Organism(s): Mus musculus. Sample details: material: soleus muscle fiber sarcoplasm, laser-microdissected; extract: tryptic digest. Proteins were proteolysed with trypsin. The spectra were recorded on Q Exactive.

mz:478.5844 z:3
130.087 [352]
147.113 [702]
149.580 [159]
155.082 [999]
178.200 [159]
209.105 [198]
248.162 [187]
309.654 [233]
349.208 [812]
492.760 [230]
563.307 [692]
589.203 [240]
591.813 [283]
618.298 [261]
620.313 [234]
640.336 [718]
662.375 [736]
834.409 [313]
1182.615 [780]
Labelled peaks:
y1 +K 147.113
y2 +T 248.162
y3 +T 349.208
y5 +VD 563.307
y6 +V 662.375
y9(2+) +NAH 492.760
y11 +PT 1182.615
y11(2+) 591.813
y12(2+) +P 640.336
b2 +PG 155.082
y1-NH3 130.087
b7-NH3 618.298
int AH 209.105
int PTNAHV 620.313
Top candidate: PGPPTNAHVVDTTK (almost certain, 99%)
Monoisotopic mass: 1432.7310 Da; Precursor error: +0.2 ppm; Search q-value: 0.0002; Source protein: Titin (Ttn, A2ASS6); Neutral mass: 1432.731 Da; Order taken from the database: P1-G2, P4-T5, N6-H8, V10-D11